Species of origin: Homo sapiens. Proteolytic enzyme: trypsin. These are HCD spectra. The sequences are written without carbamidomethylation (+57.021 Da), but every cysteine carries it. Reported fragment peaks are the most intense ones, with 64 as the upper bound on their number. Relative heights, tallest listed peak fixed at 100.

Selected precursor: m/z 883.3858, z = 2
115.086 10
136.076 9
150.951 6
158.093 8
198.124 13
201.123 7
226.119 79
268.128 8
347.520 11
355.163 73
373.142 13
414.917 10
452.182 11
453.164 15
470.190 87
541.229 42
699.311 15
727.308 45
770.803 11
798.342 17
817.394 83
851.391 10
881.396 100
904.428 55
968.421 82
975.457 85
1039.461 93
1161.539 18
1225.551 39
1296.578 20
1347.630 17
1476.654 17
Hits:
* PQEDAWASPGAYGM(ox)GGR 99%
Mods: oxidation on M14
Chemical formula: C75H108N22O26S
Calculated mass: 1764.7526 Da
Mass error: +2.5 ppm
Share of listed intensity explained: 84%
Bond coverage: 8 of 16
Taxon: Homo sapiens
Order not fixed by the main ion series: P1-Q2, P9-G10, A11-R17
Ion assignments: 136.076 is Y immonium, 158.093 is y1-NH3, 198.124 is a2, 226.119 is b2, 355.163 is b3, 452.182 is b4-H2O, 453.164 is b4-NH3, 470.190 is b4, 541.229 is b5, 699.311 is a6, 727.308 is b6, 798.342 is b7, 817.394 is y9-CH4SO, 851.391 is p-CH4SO^2, 881.396 is y9, 904.428 is y10-CH4SO, 968.421 is y10, 1039.461 is b10, 1161.539 is y12-CH4SO, 1225.551 is y12, 1296.578 is y13, 1476.654 is y15-CH4SO